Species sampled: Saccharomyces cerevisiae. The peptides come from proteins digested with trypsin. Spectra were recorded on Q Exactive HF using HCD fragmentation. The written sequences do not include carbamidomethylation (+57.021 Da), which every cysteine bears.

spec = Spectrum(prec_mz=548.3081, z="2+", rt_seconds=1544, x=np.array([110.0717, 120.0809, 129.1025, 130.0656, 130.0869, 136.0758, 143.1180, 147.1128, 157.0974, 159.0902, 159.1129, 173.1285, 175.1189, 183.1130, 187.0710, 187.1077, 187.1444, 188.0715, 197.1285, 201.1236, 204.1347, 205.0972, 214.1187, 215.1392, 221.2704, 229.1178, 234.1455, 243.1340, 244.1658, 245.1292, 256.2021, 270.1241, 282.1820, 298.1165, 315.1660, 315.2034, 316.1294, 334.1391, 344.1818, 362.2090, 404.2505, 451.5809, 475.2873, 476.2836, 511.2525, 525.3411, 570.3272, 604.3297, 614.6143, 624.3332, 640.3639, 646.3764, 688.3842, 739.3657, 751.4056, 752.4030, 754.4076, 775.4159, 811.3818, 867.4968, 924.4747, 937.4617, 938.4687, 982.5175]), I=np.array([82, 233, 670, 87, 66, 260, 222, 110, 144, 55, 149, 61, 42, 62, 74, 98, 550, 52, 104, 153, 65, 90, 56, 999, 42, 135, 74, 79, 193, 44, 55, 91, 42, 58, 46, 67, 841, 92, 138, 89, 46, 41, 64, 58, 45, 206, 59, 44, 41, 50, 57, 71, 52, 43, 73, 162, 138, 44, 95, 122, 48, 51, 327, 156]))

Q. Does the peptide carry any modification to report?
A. No, nothing to report.

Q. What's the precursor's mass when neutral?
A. By the relation M = (m/z − 1.00728) × 2, M is 1094.602 Da.

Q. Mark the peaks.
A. y1 +K = 147.1128, y2 +P = 244.1658, y3 +A = 315.2034, y5 +PL = 525.3411, y6 +D = 640.3639, y7 +N = 754.4076, y8 +I = 867.4968, y9 +D = 982.5175, b2 +ID = 229.1178, y1-H2O = 129.1025, y1-NH3 = 130.0869, a2 = 201.1236

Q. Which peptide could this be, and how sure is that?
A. IDINDPLAPK (almost certain, 99%)

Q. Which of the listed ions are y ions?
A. y1, y2, y3, y5, y6, y7, y8 and y9.